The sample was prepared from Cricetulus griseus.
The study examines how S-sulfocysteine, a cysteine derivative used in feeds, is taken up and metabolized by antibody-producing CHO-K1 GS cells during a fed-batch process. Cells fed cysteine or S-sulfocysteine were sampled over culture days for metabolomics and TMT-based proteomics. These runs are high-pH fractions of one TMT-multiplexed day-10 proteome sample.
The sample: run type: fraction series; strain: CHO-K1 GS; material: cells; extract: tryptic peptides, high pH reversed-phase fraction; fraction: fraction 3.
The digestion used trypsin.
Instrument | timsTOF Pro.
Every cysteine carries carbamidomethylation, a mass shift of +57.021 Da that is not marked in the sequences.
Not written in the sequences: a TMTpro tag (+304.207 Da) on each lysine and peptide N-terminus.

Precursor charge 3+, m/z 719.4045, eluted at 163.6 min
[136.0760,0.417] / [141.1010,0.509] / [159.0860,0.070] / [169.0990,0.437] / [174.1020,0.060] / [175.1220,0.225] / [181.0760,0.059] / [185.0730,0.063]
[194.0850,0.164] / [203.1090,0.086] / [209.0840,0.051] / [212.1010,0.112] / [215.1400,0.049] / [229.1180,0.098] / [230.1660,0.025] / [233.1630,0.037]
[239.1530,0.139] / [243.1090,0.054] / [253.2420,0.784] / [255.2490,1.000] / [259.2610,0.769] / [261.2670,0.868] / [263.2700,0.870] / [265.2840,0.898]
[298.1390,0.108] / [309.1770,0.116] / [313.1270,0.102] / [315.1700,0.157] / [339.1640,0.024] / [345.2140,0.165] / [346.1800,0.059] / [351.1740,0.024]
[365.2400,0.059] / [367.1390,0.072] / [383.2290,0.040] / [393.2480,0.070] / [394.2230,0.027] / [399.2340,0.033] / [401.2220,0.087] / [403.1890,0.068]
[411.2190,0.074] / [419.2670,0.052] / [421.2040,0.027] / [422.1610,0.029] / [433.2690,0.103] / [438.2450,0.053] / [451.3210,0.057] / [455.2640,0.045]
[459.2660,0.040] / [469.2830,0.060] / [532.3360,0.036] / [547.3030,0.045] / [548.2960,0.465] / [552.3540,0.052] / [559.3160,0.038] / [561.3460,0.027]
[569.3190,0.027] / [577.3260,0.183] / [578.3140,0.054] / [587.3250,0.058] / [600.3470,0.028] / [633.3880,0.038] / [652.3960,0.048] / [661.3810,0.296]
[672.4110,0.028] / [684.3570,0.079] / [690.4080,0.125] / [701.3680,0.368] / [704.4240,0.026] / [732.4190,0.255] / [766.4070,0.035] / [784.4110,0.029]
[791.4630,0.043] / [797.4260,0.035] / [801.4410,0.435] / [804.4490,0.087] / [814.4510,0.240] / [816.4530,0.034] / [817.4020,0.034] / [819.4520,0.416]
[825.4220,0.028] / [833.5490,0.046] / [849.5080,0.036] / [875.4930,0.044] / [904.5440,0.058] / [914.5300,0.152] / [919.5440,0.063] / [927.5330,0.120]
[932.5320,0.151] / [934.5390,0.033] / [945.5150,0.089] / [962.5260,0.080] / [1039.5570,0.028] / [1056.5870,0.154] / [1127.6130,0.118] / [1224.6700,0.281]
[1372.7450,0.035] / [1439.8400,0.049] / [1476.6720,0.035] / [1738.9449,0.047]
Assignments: 346.1800 (y3 +GNR), 459.2660 (y4 +I), 587.3250 (y5 +Q), 701.3680 (y6 +N), 814.4510 (y7 +I), 927.5330 (y8 +L), 1056.5870 (y9 +E), 1127.6130 (y10 +A), 1224.6700 (y11 +P), 433.2690 (b1 +Q), 548.2960 (b2 +D), 661.3810 (b3 +L), 732.4190 (b4 +A), 819.4520 (b5 +S), 932.5320 (b6 +L), 797.4260 (y7-NH3), 1039.5570 (y9-NH3), 801.4410 (b5-H2O), 914.5300 (b6-H2O), 633.3880 (a3), 704.4240 (a4), 904.5440 (a6), 298.1390 (int PAE)
Possible identities:
1) QDLASLPAELINQIGNR 0.99
PTMs: only the fixed ones
Theoretical neutral mass: 2155.1922 Da
Error: -0.2 ppm
Intensity explained: 27%
Bonds covered: 14 of 16
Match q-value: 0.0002
Stretches of unproven order: G15-R17